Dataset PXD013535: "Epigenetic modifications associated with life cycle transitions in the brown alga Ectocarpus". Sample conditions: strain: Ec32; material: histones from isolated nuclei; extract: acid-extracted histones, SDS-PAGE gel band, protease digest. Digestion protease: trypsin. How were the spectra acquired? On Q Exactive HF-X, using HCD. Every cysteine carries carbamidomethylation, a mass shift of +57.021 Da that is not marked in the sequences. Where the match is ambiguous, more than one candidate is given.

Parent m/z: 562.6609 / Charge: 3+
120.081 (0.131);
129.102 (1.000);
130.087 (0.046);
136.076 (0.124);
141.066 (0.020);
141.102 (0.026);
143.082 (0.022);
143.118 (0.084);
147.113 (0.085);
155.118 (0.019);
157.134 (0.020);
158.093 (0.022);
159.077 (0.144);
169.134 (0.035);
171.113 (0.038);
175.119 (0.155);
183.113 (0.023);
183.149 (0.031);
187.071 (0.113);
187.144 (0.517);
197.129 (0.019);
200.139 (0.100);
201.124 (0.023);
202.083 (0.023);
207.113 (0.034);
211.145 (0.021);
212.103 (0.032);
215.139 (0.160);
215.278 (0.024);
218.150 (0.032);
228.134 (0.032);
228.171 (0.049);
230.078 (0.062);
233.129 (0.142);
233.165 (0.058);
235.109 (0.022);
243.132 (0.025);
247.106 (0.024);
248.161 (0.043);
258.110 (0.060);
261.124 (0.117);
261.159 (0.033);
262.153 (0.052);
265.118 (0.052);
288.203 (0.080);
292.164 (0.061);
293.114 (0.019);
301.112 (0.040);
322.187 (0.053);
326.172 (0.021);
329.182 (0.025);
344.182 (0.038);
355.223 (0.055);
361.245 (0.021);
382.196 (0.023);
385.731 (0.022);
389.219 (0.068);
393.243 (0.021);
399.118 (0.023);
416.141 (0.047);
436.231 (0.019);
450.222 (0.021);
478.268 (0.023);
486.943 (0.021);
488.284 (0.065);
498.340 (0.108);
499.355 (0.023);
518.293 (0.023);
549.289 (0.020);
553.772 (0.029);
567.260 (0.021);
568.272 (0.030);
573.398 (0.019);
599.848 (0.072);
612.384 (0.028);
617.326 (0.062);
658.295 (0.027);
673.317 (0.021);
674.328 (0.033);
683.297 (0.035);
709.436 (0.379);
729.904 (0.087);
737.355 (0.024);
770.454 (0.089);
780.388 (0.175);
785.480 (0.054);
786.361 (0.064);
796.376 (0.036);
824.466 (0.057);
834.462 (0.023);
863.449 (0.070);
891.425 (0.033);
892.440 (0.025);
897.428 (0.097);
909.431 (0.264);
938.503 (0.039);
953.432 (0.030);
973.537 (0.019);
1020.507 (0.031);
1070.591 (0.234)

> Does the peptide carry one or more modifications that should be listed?
No modifications to list.

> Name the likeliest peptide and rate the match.
VKPYKPGMPDIVLTK [near certain, 99%]

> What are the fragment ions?
129.10 = y1-H2O | 130.09 = y1-NH3 | 136.08 = Y immonium | 147.11 = y1 | 211.15 = b2-NH3 | 228.17 = b2 | 248.16 = y2 | 361.25 = y3 | 385.73 = b7(2+) | 393.24 = y7(2+) | 478.27 = y9-H2O(2+) | 486.94 = y13(3+) | 488.28 = b4 | 573.40 = y5 | 599.85 = y11(2+) | 729.90 = y13(2+) | 770.45 = b7 | 785.48 = y7 | 973.54 = y9 | 1070.59 = y10